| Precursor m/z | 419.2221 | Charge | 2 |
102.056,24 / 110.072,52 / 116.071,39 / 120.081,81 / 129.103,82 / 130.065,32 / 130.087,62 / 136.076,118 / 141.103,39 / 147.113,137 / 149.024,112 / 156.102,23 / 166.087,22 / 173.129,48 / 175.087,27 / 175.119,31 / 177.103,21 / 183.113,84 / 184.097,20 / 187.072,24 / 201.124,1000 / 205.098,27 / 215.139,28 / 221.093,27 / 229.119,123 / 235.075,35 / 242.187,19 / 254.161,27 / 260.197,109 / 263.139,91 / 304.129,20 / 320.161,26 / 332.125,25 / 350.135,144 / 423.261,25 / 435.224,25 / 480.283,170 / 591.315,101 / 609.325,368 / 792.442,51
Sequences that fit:
#1 DLEGYIK (firm)
Monoisotopic mass: 836.4280 Da
Precursor mass error: +2.0 ppm
Matched intensity: 73%
Cleavages seen: 5 of 6
Neutral mass: 836.430 Da
Interpreted peaks:
147.113 → y1
260.197 → y2
423.261 → y3
480.283 → y4
609.325 → y5
229.119 → b2
129.103 → y1-H2O
130.087 → y1-NH3
242.187 → y2-H2O
591.315 → y5-H2O
201.124 → a2
187.072 → EG internal
221.093 → GY internal
332.125 → EGY-H2O internal
350.135 → EGY internal
102.056 → Imm-E
136.076 → Imm-Y

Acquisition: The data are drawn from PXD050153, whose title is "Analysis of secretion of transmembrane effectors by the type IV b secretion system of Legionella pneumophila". This sample is of Legionella pneumophila origin. The enzyme used for digestion was trypsin. Instrument: Q Exactive, HCD.